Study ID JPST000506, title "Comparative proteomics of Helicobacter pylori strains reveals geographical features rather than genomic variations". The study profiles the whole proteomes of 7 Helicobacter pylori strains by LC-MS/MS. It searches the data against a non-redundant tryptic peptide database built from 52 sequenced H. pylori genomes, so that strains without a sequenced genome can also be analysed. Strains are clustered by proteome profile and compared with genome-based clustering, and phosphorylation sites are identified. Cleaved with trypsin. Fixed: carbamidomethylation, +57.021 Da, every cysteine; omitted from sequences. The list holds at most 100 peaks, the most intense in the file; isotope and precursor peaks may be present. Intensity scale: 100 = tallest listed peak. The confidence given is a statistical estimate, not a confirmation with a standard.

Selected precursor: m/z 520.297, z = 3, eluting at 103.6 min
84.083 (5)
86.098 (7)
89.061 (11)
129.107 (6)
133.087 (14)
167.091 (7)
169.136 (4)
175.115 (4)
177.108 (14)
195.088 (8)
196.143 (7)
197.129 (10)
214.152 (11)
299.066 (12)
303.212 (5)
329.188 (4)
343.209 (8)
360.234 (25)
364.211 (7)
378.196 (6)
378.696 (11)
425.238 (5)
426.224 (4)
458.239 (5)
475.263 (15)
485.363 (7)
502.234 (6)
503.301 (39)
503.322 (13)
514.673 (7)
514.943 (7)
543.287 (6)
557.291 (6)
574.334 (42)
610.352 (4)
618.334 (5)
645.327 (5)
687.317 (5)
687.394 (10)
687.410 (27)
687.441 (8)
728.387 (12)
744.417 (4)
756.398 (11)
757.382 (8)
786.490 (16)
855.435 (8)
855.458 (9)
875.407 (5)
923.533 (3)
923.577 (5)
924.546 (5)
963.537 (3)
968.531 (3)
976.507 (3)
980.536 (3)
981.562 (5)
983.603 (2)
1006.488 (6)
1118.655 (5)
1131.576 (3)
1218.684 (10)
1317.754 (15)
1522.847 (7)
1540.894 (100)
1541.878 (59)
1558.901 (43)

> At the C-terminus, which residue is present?
R, that is, arginine.

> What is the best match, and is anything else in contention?
  QLVTHGHVLVDGKR (confidence 0.99)

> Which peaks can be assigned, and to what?
303.212 (y2), 360.234 (y3), 475.263 (y4), 574.334 (y5), 687.410 (y6), 786.490 (y7), 923.533 (y8), 1218.684 (y11), 1317.754 (y12), 343.209 (y3-NH3), 458.239 (y4-NH3), 963.537 (y9-NH3), 425.238 (b4-NH3), 618.334 (b6-H2O), 378.196 (b7-H2O^2+), 378.696 (b7-NH3^2+), 855.458 (b8-NH3), 968.531 (b9-NH3), 214.152 (a2), 86.098 (immonium L/I)

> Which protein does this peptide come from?
Small ribosomal subunit protein uS4 (rpsD, P56011, Helicobacter pylori), residues 118 to 131.

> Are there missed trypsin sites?
1 left uncut: after K13.

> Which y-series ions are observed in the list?
y2, y3, y4, y5, y6, y7, y8, y11 and y12.

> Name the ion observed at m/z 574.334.
m/z 574.334 is assigned as y5, that is, the last 5 residues (VDGKR), charge 1+.